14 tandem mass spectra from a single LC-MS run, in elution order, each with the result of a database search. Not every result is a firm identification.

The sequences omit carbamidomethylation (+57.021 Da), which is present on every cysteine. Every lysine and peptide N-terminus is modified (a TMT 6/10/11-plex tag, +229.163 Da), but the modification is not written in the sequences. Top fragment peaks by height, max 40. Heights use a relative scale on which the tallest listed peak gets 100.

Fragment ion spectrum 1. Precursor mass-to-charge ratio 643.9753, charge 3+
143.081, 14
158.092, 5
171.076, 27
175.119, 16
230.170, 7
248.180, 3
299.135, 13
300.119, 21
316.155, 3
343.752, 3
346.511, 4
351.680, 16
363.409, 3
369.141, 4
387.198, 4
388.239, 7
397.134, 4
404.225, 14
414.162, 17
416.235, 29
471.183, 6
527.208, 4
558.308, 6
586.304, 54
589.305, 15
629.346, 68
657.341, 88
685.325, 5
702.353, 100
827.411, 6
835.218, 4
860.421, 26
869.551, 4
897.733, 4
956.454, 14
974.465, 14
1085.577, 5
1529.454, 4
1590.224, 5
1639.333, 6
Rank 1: GEP[Oxidation]GAP[Oxidation]GENGTP[Oxidation]GQTGAR (likely, 75%)
Marked peaks:
143.08,internal-P[Oxidation]G-CO
158.09,y1-NH3
171.08,internal-P[Oxidation]G
175.12,y1
230.17,intact tag
299.14,internal-P[Oxidation]GQ
300.12,internal-EP[Oxidation]G
351.68,y7^2+
387.20,y4-NH3
388.24,a2
404.23,y4
414.16,internal-P[Oxidation]GEN
416.24,b2
471.18,internal-P[Oxidation]GENG
558.31,a4
586.30,b4
589.31,y6
629.35,a5
657.34,b5
685.33,y7-NH3
702.35,y7
827.41,b7
860.42,y9
956.45,b8
974.47,y10

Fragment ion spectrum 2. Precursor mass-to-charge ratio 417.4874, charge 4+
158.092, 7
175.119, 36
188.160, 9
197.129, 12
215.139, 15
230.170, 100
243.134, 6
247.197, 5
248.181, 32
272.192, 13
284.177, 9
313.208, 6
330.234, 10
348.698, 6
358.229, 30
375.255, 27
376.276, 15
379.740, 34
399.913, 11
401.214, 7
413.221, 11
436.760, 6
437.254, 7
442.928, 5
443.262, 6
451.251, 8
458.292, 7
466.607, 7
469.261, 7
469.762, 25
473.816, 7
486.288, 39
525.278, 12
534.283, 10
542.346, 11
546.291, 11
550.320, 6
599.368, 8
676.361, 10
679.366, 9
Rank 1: QQLELEEVHRR picked at isotope +1 (near certain, 99%)
Chemical formula: C68[13C]4H121N22[15N]O22; Theoretical neutral mass: 1664.9161 Da; Bonds covered: 8 of 10; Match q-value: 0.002; Order taken from the database: V8-R10
Marked peaks:
158.09,y1-NH3
175.12,y1
215.14,internal-LE-CO
230.17,intact tag
243.13,internal-LE
284.18,y4^2+
313.21,y2-H2O
330.23,a1
348.70,y5^2+
358.23,b1
413.22,y6^2+
451.25,y3-NH3
458.29,a2
469.26,b2-NH3
469.76,y7^2+
486.29,b2
525.28,y8-H2O^2+
534.28,y8^2+
550.32,y4-NH3
599.37,b3
679.37,y5-NH3

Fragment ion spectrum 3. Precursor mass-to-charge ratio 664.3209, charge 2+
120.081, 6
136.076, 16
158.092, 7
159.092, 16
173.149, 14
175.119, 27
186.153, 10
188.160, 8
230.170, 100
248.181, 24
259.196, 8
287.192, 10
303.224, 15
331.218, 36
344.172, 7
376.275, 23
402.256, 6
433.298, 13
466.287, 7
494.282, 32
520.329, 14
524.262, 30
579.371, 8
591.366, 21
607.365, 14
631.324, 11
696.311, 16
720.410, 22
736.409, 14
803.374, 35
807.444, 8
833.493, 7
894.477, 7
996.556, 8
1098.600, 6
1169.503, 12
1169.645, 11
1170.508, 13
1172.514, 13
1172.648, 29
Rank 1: TANDGDYWR picked at isotope +1 (near certain, 99%)
Chemical formula: C55[13C]4H84N15[15N]O19; Theoretical neutral mass: 1325.6203 Da; Bonds covered: 5 of 8; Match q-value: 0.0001; Order taken from the database: N3-D4, G5-D6, Y7-W8
Marked peaks:
136.08,imm(Y)
158.09,y1-NH3
159.09,imm(W)
175.12,y1
230.17,intact tag
303.22,a1
331.22,b1
344.17,y2-NH3
402.26,b2
524.26,y3
631.32,b4
696.31,y5
803.37,b6

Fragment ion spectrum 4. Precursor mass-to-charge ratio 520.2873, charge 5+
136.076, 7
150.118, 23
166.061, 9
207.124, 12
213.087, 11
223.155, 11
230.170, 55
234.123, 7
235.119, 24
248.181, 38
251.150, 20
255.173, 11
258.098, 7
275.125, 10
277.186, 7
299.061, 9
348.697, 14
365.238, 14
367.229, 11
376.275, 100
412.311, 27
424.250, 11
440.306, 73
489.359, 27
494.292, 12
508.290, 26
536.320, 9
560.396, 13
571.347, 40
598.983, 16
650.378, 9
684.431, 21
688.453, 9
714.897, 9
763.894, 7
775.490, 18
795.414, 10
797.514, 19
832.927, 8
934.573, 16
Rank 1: PLMIIHHLDECPHSQALK (near certain, 99%)
Chemical formula: C110[13C]8H191N29[15N]2O30S2; Theoretical neutral mass: 2596.4024 Da; Bonds covered: 13 of 17; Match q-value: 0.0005; Order taken from the database: P1-L2, L8-D9, C11-H13
Marked peaks:
207.12,internal-PH-CO
223.16,internal-IH-CO
230.17,intact tag
235.12,internal-PH
251.15,internal-IH
275.13,internal-HH
376.28,y1
412.31,a2
440.31,b2
489.36,y2
536.32,b7^2+
560.40,y3
571.35,b3
650.38,b9^2+
684.43,b4
688.45,y4
714.90,b10^2+
763.89,y11^2+
775.49,y5
797.51,b5
934.57,b6

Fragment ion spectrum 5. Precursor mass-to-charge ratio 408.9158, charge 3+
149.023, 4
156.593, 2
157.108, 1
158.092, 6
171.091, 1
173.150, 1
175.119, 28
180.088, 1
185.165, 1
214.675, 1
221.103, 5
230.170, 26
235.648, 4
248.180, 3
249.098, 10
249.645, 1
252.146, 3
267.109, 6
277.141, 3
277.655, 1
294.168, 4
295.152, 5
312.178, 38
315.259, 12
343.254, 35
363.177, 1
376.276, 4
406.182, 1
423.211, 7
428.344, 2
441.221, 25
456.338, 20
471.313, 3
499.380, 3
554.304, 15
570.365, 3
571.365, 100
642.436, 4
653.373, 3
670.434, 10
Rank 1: LIDVIEHR picked at isotope +1 (near certain, 99%)
Chemical formula: C52[13C]4H95N14[15N]O15; Theoretical neutral mass: 1222.7237 Da; Bonds covered: 7 of 7; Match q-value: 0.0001; Order taken from the database: none
Marked peaks:
156.59,y2^2+
157.11,y1-H2O
158.09,y1-NH3
175.12,y1
230.17,intact tag
249.10,internal-EH-H2O
267.11,internal-EH
277.66,y4^2+
294.17,y2-H2O
295.15,y2-NH3
312.18,y2
315.26,a1
343.25,b1
423.21,y3-H2O
428.34,a2
441.22,y3
456.34,b2
554.30,y4
571.37,b3
642.44,a4
653.37,y5
670.43,b4

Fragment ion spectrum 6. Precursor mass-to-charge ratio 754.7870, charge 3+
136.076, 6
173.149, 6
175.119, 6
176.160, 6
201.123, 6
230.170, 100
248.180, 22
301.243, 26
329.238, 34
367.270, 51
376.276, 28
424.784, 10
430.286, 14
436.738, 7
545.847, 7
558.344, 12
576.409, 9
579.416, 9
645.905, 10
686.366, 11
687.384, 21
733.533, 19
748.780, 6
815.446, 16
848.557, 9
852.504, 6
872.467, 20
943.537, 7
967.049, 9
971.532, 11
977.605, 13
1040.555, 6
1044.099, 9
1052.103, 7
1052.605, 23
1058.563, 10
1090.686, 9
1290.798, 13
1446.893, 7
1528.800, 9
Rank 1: VTQEQGVSLLEDKK picked at isotope +1 (near certain, 99%)
Chemical formula: C91[13C]12H176N21[15N]3O31; Theoretical neutral mass: 2260.3247 Da; Bonds covered: 13 of 13; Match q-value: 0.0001; Order taken from the database: none
Marked peaks:
201.12,internal-SL
230.17,intact tag
301.24,a1
329.24,b1
367.27,y2^2+
376.28,y1
424.78,y3^2+
430.29,b2
545.85,y5^2+
558.34,b3
645.91,y7^2+
687.38,b4
733.53,y2
748.78,precursor-NH3^3+
815.45,b5
848.56,y3
852.50,y11^2+
872.47,b6
943.54,b13^2+
967.05,y13^2+
971.53,b7
977.61,y4
1040.56,b8-H2O
1058.56,b8
1090.69,y5
1290.80,y7
1446.89,y9
1528.80,b12

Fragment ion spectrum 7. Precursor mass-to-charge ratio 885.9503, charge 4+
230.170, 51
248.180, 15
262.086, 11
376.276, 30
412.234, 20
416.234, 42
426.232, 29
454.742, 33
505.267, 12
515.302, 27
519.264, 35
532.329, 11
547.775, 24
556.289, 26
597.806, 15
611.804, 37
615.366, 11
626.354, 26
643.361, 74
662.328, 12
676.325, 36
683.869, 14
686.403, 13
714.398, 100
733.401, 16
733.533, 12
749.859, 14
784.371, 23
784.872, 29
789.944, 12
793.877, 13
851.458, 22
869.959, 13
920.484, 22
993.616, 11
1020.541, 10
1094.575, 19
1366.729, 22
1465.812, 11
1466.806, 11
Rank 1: ADVQAHGEGQEFSITCLVDEEEMKK picked at isotope +3 (near certain, 99%)
Chemical formula: C143[13C]12H248N35[15N]3O51S2; Theoretical neutral mass: 3536.7736 Da; Bonds covered: 20 of 24; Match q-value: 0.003; Order taken from the database: A1-D2, S13-I14, E22-M23
Marked peaks:
230.17,intact tag
262.09,internal-TC
376.28,y1
416.23,b2
426.23,b6^2+
454.74,b7^2+
515.30,b3
519.26,b8^2+
547.78,b9^2+
611.80,b10^2+
615.37,a4
626.35,y6^2+
643.36,b4
676.33,b11^2+
683.87,y7^2+
686.40,a5
714.40,b5
733.40,y8^2+
733.53,y2
749.86,b12^2+
784.37,b13-H2O^2+
784.87,b13-H2O^2+ isotope
789.94,y9^2+
851.46,b6
869.96,y10^2+
920.48,y11^2+
993.62,y4
1020.54,y13^2+
1366.73,y7

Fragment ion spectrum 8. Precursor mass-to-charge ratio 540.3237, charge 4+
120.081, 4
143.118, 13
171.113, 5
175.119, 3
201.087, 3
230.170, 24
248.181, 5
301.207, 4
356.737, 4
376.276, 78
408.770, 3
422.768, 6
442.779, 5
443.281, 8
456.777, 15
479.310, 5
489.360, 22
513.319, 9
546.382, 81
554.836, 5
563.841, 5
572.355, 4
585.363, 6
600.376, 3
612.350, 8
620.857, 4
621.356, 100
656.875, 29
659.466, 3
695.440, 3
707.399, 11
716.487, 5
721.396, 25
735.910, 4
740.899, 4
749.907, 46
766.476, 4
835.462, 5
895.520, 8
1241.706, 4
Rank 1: AAALRAEITDAEGLGLK picked at isotope +1 (near certain, 99%)
Chemical formula: C89[13C]8H167N23[15N]2O29; Theoretical neutral mass: 2156.2571 Da; Bonds covered: 13 of 16; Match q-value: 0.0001; Order taken from the database: L4-R5, A6-E7
Marked peaks:
143.12,internal-GL-CO
171.11,internal-GL
201.09,internal-AE
230.17,intact tag
301.21,b1
356.74,b5^2+
376.28,y1
443.28,b3
456.78,b7^2+
489.36,y2
513.32,b8^2+
546.38,y3
554.84,b9-H2O^2+
563.84,b9^2+
612.35,b10-H2O^2+
621.36,b10^2+
656.88,b11^2+
659.47,y4
695.44,b5-NH3
716.49,y5
721.40,b12^2+
740.90,b13-H2O^2+
749.91,b13^2+
766.48,b6-NH3
895.52,b7-NH3
1241.71,b10

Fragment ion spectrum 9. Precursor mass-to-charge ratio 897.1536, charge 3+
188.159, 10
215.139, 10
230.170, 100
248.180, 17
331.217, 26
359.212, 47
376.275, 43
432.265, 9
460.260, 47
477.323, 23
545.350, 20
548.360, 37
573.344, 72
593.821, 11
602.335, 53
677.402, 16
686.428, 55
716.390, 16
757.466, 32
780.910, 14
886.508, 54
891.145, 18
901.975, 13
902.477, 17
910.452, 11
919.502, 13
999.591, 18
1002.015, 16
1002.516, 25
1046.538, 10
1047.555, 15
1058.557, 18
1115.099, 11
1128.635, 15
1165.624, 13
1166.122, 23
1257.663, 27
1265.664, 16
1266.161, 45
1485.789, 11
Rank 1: ETLIAEIEELDRQNQEATK picked at isotope +1 (near certain, 99%)
Chemical formula: C109[13C]8H196N28[15N]2O41; Theoretical neutral mass: 2687.4383 Da; Bonds covered: 16 of 18; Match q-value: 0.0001; Order taken from the database: L10-D11, N14-Q15
Marked peaks:
215.14,internal-TL
230.17,intact tag
331.22,a1
359.21,b1
376.28,y1
432.27,a2
460.26,b2
477.32,y2
545.35,a3
548.36,y3
573.34,b3
593.82,y8-NH3^2+
602.34,y8^2+
677.40,y4
686.43,b4
716.39,y10^2+
757.47,b5
780.91,y11^2+
886.51,b6
891.15,precursor-NH3^3+
901.98,y13^2+
902.48,y6-NH3
919.50,y6
999.59,b7
1002.02,y15^2+
1002.52,y15^2+ isotope
1047.56,y7
1058.56,y16^2+
1115.10,y17^2+
1128.64,b8
1165.62,y18^2+
1166.12,y18^2+ isotope
1485.79,b11

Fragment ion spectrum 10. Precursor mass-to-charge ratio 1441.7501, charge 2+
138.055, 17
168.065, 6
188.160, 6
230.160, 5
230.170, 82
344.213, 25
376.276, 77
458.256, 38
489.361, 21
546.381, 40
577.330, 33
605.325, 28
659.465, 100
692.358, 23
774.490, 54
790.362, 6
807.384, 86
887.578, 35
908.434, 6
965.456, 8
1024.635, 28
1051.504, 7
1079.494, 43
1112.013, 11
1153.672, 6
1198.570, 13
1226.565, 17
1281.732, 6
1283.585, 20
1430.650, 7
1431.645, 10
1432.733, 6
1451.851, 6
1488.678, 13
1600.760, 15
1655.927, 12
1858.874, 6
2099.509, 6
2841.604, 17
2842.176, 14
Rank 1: NNFSDTGNFGFGIQEHIDLGIK picked at isotope +1 (near certain, 99%)
Chemical formula: C124[13C]8H199N31[15N]2O39; Theoretical neutral mass: 2880.4812 Da; Bonds covered: 20 of 21; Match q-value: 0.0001; Order taken from the database: G12-I13
Marked peaks:
230.17,intact tag
344.21,b1
376.28,y1
458.26,b2
489.36,y2
546.38,y3
577.33,a3
605.33,b3
659.47,y4
692.36,b4
774.49,y5
790.36,b5-NH3
807.38,b5
887.58,y6
908.43,b6
965.46,b7
1024.64,y7
1051.50,a8
1079.49,b8
1112.01,b18^2+
1153.67,y8
1198.57,a9
1226.57,b9
1281.73,y9
1283.59,b10
1430.65,b11
1431.65,b11 isotope
1432.73,precursor-NH3^2+
1451.85,y11
1600.76,b13
1655.93,y13

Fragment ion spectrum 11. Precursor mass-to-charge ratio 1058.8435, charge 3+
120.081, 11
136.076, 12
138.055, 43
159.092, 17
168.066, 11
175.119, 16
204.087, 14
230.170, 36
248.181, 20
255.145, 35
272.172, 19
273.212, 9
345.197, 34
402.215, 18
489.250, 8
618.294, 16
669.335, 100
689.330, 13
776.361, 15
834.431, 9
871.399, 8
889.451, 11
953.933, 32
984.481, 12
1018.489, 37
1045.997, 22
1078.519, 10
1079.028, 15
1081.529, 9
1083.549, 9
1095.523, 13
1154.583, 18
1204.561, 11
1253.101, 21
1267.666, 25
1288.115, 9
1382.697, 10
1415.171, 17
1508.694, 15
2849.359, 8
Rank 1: DGSEASLEWSSERQDIAVISDSYFPR picked at isotope +1 (near certain, 99%)
Chemical formula: C135[13C]4H210N35[15N]O49; Theoretical neutral mass: 3172.5152 Da; Bonds covered: 18 of 25; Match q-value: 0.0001; Order taken from the database: S10-Q14, S20-D21, S22-F24
Marked peaks:
120.08,imm(F)
136.08,imm(Y)
159.09,imm(W)
175.12,y1
230.17,intact tag
255.15,y2-NH3
272.17,y2
345.20,b1
402.22,b2
489.25,b3
618.29,b4
669.34,y5
689.33,b5
776.36,b6
871.40,y7
889.45,b7
953.93,b15^2+
984.48,y8
1018.49,b8
1046.00,b17^2+
1078.52,y18^2+
1079.03,y18^2+ isotope
1083.55,y9
1095.52,b18^2+
1154.58,y10
1204.56,b9
1253.10,b21^2+
1267.67,y11
1382.70,y12
1415.17,y25^2+

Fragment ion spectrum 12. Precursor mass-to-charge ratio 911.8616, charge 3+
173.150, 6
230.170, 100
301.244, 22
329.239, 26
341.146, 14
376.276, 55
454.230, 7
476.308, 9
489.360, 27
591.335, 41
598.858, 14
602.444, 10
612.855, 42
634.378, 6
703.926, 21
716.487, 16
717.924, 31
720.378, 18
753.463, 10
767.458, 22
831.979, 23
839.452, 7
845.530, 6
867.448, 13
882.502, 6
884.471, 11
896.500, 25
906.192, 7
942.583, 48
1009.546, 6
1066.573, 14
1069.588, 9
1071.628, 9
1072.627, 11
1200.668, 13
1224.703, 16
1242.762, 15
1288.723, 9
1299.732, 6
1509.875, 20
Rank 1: VFDEFKPLVEEPQ[Deamidated]NLIK (near certain, 98%)
Chemical formula: C120[13C]12H208N23[15N]3O35; Theoretical neutral mass: 2732.5609 Da; Bonds covered: 15 of 16; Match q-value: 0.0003; Order taken from the database: P7-L8
Marked peaks:
230.17,intact tag
301.24,a1
329.24,b1
341.15,internal-PQ[Deamidated]N
376.28,y1
454.23,internal-PQ[Deamidated]NL
476.31,b2
489.36,y2
591.34,b3
602.44,y3
612.86,b6^2+
634.38,internal-EFK
716.49,y4
717.92,b8^2+
720.38,b4
767.46,b9^2+
831.98,b10^2+
839.45,a5
845.53,y5
867.45,b5
896.50,b11^2+
906.19,precursor-NH3^3+
942.58,y6
1009.55,b13^2+
1066.57,b14^2+
1071.63,y7
1072.63,y7 isotope
1200.67,y8
1224.70,b6
1299.73,y9
1509.88,y11

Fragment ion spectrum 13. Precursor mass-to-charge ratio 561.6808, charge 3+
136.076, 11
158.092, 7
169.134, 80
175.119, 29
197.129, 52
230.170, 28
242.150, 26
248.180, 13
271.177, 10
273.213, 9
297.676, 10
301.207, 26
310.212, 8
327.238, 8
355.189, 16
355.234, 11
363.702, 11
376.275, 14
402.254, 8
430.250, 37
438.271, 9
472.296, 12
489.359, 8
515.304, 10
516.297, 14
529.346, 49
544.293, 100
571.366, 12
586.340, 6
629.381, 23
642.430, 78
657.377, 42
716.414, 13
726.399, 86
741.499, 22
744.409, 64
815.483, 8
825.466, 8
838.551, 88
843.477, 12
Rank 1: AENLSVPVIGALLR picked at isotope +2 (near certain, 99%)
Chemical formula: C73[13C]4H134N19[15N]O21; Theoretical neutral mass: 1680.0137 Da; Bonds covered: 10 of 13; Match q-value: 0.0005; Order taken from the database: G10-L13
Marked peaks:
158.09,y1-NH3
169.13,internal-VP-CO
175.12,y1
197.13,internal-VP
230.17,intact tag
242.15,internal-IGA
271.18,y2-NH3
273.21,a1
301.21,b1
310.21,internal-PVI
355.23,internal-IGAL
402.25,a2
430.25,b2
438.27,internal-PVIGA
516.30,a3
529.35,y5
544.29,b3
629.38,a4
642.43,y6
657.38,b4
716.41,a5
726.40,b5-H2O
741.50,y7
744.41,b5
815.48,a6
825.47,b6-H2O
838.55,y8
843.48,b6

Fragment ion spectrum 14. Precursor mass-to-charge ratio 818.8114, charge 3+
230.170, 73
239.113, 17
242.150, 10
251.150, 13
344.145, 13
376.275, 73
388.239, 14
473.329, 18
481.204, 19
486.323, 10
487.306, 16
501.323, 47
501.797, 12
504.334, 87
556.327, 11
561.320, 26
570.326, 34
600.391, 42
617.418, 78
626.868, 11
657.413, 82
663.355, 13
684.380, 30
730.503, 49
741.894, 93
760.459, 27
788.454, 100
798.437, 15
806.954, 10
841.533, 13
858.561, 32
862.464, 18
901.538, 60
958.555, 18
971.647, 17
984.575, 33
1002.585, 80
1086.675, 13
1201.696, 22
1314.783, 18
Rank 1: TGLVGMLTHLDDLQLIQK picked at isotope +1 (near certain, 99%)
Chemical formula: C104[13C]8H191N25[15N]2O31S; Theoretical neutral mass: 2452.4129 Da; Bonds covered: 16 of 17; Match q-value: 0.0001; Order taken from the database: T1-G2
Marked peaks:
230.17,intact tag
239.11,internal-TH
242.15,internal-LQ
251.15,internal-HL
344.15,internal-LDD
376.28,y1
388.24,b2
473.33,a3
481.20,internal-HLDD
486.32,y6^2+
487.31,y2-NH3
501.32,b3
504.33,y2
561.32,b9-H2O^2+
570.33,b9^2+
600.39,b4
617.42,y3
626.87,b10^2+
657.41,b5
684.38,b11^2+
730.50,y4
741.89,b12^2+
760.46,a6
788.45,b6
798.44,b13^2+
841.53,y5-NH3
858.56,y5
862.46,b14^2+
901.54,b7
971.65,y6
984.58,b8-H2O
1002.59,b8
1086.68,y7
1201.70,y8
1314.78,y9

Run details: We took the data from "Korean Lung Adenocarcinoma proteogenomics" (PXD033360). Organism(s): Homo sapiens. Recorded for this sample: material: lung tissue; clinical group: never-smoker lung adenocarcinoma without EGFR or ALK alteration; extract: tryptic peptides, high-pH reversed-phase fraction, global proteome; fraction: 20. Digestion of the proteins employed trypsin. Instrument used: Q Exactive. Fragmentation used: HCD.